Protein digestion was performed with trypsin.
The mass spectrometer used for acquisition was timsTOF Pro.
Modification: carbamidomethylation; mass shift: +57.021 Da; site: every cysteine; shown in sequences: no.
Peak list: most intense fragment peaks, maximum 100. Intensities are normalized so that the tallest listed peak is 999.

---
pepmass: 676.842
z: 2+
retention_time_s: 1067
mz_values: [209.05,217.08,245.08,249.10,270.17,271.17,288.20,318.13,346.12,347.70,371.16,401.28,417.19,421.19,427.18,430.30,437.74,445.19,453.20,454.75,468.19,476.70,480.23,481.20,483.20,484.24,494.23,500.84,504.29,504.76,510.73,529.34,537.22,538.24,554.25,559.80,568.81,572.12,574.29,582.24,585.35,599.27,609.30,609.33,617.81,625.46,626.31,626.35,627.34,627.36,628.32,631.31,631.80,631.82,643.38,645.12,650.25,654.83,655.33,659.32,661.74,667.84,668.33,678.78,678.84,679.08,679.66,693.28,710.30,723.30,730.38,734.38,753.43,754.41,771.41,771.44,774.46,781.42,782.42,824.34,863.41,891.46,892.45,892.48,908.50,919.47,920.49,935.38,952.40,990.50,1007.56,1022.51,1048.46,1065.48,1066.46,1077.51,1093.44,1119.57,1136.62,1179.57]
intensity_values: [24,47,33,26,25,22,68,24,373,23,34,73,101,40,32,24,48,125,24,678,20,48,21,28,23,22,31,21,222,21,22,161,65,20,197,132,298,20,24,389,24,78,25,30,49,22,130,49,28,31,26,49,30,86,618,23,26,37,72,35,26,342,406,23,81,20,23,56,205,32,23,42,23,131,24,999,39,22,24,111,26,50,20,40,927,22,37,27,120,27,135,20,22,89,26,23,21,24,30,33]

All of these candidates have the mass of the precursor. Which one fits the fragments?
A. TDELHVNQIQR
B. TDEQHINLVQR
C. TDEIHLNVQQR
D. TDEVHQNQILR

TDEVHQNQILR, choice D. For the b and y ions, the match counts are 7 for A, 7 for B, 7 for C and 20 for D.

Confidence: near certain
Ion assignments: b2 (217.08), internal-DE (245.08), y2-17 (271.17), y2 (288.20), b3 (346.12), internal-QNQ (371.16), y3 (401.28), a4 (417.19), b4-18 (427.18), b4 (445.19), y7^2 (454.75), b8-17^2 (468.19), b8^2 (476.70), internal-DEVH (481.20), internal-QNQI (484.24), internal-EVHQ (494.23), y8^2 (504.29), y4 (529.34), a5 (554.25), y9-18^2 (559.80), y9^2 (568.81), b5 (582.24), y10-17^2 (617.81), y10^2 (626.31), y5-17 (626.35), y5 (643.38), p-18^2 (667.84), p-17^2 (668.33), b6-17 (693.28), b6 (710.30), y6-17 (754.41), y6 (771.44), b7 (824.34), y7-17 (891.46), y7 (908.50), b8-17 (935.38), b8 (952.40), y8 (1007.56), b9-17 (1048.46), b9 (1065.48), y9-17 (1119.57)